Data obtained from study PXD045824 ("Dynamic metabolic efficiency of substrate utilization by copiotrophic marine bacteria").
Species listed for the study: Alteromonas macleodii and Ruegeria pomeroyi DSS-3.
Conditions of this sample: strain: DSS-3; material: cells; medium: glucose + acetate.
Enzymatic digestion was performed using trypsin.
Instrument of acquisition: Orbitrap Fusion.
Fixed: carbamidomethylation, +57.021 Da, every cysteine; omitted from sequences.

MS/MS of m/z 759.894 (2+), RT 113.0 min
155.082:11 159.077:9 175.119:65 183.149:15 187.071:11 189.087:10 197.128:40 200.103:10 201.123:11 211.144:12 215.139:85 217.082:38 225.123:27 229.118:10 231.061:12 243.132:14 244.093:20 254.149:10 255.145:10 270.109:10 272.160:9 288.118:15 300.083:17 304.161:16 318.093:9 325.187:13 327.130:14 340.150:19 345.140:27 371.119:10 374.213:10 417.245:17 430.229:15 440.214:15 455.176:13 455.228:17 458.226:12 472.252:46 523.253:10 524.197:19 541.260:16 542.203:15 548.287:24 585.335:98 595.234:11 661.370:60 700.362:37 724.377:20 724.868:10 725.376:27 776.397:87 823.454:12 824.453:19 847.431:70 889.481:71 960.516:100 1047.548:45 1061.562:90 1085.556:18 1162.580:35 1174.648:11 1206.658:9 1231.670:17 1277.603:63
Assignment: TDAGLTLFDLPAER, 99%
PTMs: none | Elemental formula: C67H107N17O23 | Explained intensity: 57% | Bond coverage: 11 of 13 | Protein: Acyl-CoA dehydrogenase, putative (SPO1967, Q5LS03) | Organism: Ruegeria pomeroyi | Observed mass: 1517.773 Da | Order not shown by the fragments: T1-D2, P11-A12
Marked peaks:
y1 175.119
y2 304.161
y4 472.252
y5 585.335
y6 700.362
y7 847.431
y8 960.516
y9 1061.562
y10 1174.648
y11 1231.670
b2 217.082
b3 288.118
b4 345.140
b5 458.226
y4-NH3 455.228
b3-H2O 270.109
b4-H2O 327.130
b5-H2O 440.214
b6-H2O 541.260
a2 189.087
a5 430.229
int. DA-CO 159.077
int. LP-CO 183.149
int. DA 187.071
int. LT-H2O 197.128
int. DL-CO 201.123
int. LP 211.144
int. LT 215.139
int. DL 229.118
int. DAG 244.093
int. GLT-H2O 254.149
int. GLT 272.160
Another precursor seems to contribute: ELDDSAIDLMLER (2+, m/z 760.37): b2 243.132, y3 417.245, y4 548.287, y5 661.370, y6 776.397, y7 889.481, y9 1047.548, y10 1162.580, y11 1277.603